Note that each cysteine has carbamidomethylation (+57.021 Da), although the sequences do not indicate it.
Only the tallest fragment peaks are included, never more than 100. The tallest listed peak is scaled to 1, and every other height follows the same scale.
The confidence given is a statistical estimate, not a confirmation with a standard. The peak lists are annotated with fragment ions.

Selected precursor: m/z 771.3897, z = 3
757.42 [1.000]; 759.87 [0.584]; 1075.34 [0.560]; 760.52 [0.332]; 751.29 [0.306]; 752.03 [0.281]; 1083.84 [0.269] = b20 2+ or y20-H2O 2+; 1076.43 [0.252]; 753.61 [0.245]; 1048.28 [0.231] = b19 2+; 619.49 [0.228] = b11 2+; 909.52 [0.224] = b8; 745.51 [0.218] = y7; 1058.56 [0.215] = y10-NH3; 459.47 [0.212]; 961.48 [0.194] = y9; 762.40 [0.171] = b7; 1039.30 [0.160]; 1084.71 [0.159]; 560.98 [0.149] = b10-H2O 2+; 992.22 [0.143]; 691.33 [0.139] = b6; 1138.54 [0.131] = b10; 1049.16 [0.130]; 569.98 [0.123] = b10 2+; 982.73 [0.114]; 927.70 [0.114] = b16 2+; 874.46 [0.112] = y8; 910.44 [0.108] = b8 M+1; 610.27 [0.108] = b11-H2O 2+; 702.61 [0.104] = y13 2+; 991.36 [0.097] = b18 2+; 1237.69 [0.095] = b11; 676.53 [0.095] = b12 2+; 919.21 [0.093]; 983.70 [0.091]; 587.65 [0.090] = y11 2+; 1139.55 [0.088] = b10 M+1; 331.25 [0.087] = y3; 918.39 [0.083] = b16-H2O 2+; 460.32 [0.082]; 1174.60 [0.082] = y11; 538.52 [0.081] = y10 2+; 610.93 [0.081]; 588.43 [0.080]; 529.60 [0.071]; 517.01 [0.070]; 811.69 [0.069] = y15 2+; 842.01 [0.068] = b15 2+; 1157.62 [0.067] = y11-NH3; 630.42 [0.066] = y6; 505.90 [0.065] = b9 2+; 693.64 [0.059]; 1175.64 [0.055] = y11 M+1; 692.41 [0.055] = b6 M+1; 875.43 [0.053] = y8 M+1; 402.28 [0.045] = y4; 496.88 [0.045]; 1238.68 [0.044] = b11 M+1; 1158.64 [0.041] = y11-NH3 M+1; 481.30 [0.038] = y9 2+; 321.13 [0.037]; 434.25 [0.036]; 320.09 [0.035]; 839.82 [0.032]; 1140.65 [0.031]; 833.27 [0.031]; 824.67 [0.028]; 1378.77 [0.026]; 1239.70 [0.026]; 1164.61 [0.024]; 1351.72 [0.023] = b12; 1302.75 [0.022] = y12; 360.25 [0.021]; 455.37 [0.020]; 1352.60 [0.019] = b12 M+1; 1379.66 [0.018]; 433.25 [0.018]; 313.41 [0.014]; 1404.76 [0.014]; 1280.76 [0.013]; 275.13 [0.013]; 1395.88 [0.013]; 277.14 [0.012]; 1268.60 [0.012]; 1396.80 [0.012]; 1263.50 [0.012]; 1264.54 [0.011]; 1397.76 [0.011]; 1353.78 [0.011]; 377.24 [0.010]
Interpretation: KTCTTVAFTQVNSEDK(carb)GALAK
Estimated probability: 0.90
Elemental formula: C97H162N28O35S
Precursor mass error: -0.2 ppm
Precursor neutral mass: 2311.147 Da
Residues whose order the peaks leave open: K1-V6, A20-K21

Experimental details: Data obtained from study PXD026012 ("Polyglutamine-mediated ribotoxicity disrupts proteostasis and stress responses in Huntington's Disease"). The study's record names Homo sapiens and Mus musculus. Sample conditions: method: CID, ion trap MS/MS peak list (MaxQuant). Enzymatic digestion was performed using trypsin. Fragment m/z values are accurate only to about 0.5.